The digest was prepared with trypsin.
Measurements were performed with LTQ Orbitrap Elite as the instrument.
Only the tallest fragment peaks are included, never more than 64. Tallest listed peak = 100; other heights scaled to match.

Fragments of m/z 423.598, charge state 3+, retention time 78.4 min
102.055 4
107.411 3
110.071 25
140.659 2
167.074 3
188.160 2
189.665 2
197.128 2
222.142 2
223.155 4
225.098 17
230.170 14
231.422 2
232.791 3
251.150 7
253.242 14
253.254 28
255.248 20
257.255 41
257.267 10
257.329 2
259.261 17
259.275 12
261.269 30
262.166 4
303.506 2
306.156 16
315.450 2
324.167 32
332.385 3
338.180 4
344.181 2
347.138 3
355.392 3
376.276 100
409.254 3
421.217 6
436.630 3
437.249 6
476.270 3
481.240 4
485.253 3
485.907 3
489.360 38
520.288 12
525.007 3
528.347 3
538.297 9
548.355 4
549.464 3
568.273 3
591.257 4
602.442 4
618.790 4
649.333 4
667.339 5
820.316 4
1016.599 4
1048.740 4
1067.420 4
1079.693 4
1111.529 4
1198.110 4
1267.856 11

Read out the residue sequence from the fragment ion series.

With a charge of 3+, the precursor at m/z 423.598 amounts to 1267.772 Da as a neutral molecule.

In the y series, reading runs from the C-terminus and begins at water plus a proton (19.018):
y1 376.276: +357.258 = K(+229.16)
y2 489.360: +113.084 = L/I
y3 602.442: +113.082 = L/I
MH+ - last y ion: 666.34 = residues left unassigned

The b ladder begins at 1.007 (a proton) and is read from the N-terminus:
b ion 324.167: +323.160 = residues left unassigned
b ion 437.249: +113.082 = L/I
b ion 538.297: +101.048 = T
b ion 667.339: +129.042 = E
Difference between MH+ less water and the last b ion: 583.43 = residues left unassigned

These singly charged ions give only part of the sequence: <gap 323.160>LTELLK[TMT6plex]. Any L could be I.

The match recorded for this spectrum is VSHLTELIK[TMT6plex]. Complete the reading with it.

VSH weighs 323.159, for the gap of 323.160.
The peptide's calculated mass is 1267.770 Da.

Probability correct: 99%
Fragment matches:
imm(E) 102.06
imm(H) 110.07
int HL-CO 223.16
int SH 225.10
whole tag 230.17
int HL 251.15
b3-H2O 306.16
b3 324.17
int SHL 338.18
int LTE 344.18
y1 376.28
a4 409.25
b4 437.25
int HLTE 481.24
y2 489.36
b5-H2O 520.29
b5 538.30
y3 602.44
b6-H2O 649.33
b6 667.34